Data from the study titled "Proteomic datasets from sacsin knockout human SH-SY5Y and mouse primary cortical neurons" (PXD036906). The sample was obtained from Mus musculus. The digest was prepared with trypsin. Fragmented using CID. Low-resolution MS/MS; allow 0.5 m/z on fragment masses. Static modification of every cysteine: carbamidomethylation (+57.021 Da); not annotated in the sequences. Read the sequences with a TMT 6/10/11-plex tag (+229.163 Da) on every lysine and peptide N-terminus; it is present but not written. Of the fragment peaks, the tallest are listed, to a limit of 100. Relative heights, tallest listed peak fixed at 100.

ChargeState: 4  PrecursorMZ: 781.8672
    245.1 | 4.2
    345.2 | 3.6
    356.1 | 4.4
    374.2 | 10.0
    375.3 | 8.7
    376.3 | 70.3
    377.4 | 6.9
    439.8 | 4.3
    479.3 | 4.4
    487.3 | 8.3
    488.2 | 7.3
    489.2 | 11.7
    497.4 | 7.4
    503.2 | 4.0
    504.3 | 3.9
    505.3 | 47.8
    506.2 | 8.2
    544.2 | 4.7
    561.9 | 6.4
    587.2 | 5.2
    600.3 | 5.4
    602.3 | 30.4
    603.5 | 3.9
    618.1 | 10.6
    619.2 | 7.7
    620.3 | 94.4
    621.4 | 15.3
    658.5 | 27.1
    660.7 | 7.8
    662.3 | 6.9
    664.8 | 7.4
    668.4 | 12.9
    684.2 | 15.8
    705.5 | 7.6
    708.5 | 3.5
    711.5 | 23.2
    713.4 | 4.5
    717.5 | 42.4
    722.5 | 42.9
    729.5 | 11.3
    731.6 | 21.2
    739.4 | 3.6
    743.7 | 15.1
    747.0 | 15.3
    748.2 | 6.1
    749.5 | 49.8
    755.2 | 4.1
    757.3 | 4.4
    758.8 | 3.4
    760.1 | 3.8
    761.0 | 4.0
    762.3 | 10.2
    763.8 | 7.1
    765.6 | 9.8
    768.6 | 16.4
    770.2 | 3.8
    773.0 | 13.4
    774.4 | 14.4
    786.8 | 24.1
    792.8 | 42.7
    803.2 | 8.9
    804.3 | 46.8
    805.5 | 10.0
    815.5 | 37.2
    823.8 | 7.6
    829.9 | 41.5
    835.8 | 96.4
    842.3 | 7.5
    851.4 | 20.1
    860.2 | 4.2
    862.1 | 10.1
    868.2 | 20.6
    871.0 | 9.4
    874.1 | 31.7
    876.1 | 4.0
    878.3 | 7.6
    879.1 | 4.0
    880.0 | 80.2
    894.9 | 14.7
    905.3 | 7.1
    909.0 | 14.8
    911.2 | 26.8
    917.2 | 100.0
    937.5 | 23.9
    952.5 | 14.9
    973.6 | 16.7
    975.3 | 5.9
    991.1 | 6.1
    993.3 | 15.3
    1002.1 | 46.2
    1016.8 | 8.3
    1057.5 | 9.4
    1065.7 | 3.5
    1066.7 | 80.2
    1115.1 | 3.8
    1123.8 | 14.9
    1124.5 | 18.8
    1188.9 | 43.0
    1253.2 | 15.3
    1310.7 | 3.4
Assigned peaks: y1+ +K 376.3; y2+ +E 505.3; y3+ +D 620.3; y4+ +E 749.5; y5+ +E 878.3; y5++ 439.8; y6++ +D 497.4; y7++ +E 561.9; y13++ 905.3; b1+ +N[Deamidated] 345.2; b3+ +GS 489.2; b4+ +L 602.3; b5+ +D 717.5; b6+ +S 804.3; b9++ +PGK 658.5; b10++ +Q 722.5; b12++ +DA 815.5; b13++ +E 880.0; b14++ +D 937.5; b15++ +E 1002.1; b16++ +E 1066.7; b17++ +D 1124.5; b18++ +E 1188.9; b20++ +ED 1310.7; y2-H2O+ 487.3; b13-H2O++ 871.0; b16-H2O++ 1057.5; a2+ 374.2; y6+ or b15-H2O++ 993.3; b19++ or y18-H2O++ 1253.2; y1+ isotope 377.4; y2+ isotope 506.2; b4+ isotope 603.5; y3+ isotope 621.4; b6+ isotope 805.5; y5+ isotope 879.1
Peptide: N[Deamidated]GSLDSPGKQDAEDEEDEEDEK
P(correct): 0.95
Runners-up: none close
Modified residues: deamidation on N1
Molecular formula: C119[13C]12H205N28[15N]3O56
Calculated mass: 3123.4460 Da
Bonds covered: 17 of 21
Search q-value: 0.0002
Taxon: Mus musculus
Observed mass: 3123.440 Da